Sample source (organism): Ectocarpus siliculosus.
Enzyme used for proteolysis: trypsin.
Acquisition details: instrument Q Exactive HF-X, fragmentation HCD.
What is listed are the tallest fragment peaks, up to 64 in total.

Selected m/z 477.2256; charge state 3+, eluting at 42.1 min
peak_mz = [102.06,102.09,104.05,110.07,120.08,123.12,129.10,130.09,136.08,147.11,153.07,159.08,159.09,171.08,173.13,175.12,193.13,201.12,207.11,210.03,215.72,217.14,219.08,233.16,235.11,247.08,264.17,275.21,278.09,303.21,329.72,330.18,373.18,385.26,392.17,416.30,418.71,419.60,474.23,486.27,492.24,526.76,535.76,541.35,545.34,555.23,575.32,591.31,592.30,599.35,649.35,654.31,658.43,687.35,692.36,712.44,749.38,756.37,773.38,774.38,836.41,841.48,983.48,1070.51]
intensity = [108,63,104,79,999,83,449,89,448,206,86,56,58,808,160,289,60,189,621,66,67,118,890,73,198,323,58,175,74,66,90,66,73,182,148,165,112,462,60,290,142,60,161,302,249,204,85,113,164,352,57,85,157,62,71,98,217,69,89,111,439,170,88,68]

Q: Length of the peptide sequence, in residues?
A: Its length is 13 residues.

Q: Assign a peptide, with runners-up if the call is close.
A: DMLSFSGTSNDKK
P(correct): 99%

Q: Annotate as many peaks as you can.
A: 104.05 Imm-M | 120.08 Imm-F | 129.10 y(1)-H2O | 130.09 y(1)-NH3 | 147.11 y(1) | 219.08 a(2) | 247.08 b(2) | 275.21 y(2) | 418.71 y(8)²⁺ | 486.27 y(4)-H2O | 492.24 y(9)²⁺ | 526.76 y(10)-H2O²⁺ | 535.76 y(10)²⁺ | 591.31 y(5) | 592.30 y(11)²⁺ | 692.36 y(6) | 749.38 y(7) | 836.41 y(8) | 983.48 y(9) | 1070.51 y(10)

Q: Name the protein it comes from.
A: CS domain-containing protein (Esi_0301_0005, D8LKN6), residues 36 to 48.